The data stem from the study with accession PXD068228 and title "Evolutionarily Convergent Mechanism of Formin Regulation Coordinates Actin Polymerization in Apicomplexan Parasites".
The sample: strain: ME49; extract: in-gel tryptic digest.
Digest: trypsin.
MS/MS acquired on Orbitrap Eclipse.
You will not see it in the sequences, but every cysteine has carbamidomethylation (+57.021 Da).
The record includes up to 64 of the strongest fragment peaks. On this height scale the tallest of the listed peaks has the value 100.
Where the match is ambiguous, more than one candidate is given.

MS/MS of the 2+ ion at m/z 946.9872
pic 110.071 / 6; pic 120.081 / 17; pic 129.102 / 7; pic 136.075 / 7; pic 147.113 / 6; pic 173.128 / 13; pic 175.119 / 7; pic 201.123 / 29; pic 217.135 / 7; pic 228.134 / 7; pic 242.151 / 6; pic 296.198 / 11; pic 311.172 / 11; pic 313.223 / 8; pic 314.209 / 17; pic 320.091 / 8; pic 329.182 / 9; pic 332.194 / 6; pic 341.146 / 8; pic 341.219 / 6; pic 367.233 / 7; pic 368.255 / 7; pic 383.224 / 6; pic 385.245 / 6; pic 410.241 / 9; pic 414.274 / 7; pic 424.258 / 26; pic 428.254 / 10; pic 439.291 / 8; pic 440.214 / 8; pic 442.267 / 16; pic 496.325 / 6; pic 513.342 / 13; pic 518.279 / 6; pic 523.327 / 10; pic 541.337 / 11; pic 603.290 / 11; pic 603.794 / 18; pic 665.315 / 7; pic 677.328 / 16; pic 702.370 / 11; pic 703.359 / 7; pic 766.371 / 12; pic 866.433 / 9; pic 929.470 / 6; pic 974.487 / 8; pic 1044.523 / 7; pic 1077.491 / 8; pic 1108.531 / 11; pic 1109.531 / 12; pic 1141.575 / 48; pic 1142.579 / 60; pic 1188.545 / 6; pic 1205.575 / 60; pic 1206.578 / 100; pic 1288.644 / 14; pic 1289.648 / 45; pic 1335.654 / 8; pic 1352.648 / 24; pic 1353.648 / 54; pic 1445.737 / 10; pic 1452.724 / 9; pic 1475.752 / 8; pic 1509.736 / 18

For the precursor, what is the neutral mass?
Neutral mass = 2 × (m/z − 1.00728) = 1891.960 Da.

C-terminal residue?
Lysine, symbol K.

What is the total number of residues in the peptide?
The peptide has 18 residues.

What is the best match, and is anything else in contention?
SLLAGVFPGADVTM[+15.9949]LEEK (very strong)

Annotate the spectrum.
F immonium at 120.08; y1-H2O at 129.10; y1 at 147.11; a2 at 173.13; b2 at 201.12; AGV internal at 228.13; LAG internal at 242.15; b3-H2O at 296.20; b3 at 314.21; PGAD internal at 341.15; LAGV internal at 341.22; b4-H2O at 367.23; b4 at 385.25; a5 at 414.27; b5-H2O at 424.26; PGADV internal at 440.21; b5 at 442.27; a6 at 513.34; y4 at 518.28; b6-H2O at 523.33; b6 at 541.34; y11^2+ at 603.29; y5 at 665.32; y6-CH4SO at 702.37; y6 at 766.37; y10-CH4SO at 1044.52; y10 at 1108.53; y10 isotope at 1109.53; y11-CH4SO at 1141.58; y11-CH4SO isotope at 1142.58; y11-NH3 at 1188.55; y11 at 1205.58; y12-CH4SO at 1288.64; y12 at 1352.65

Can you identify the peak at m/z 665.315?
The signal at m/z 665.315 is annotated y5: the last 5 residues (MLEEK), charge 1+.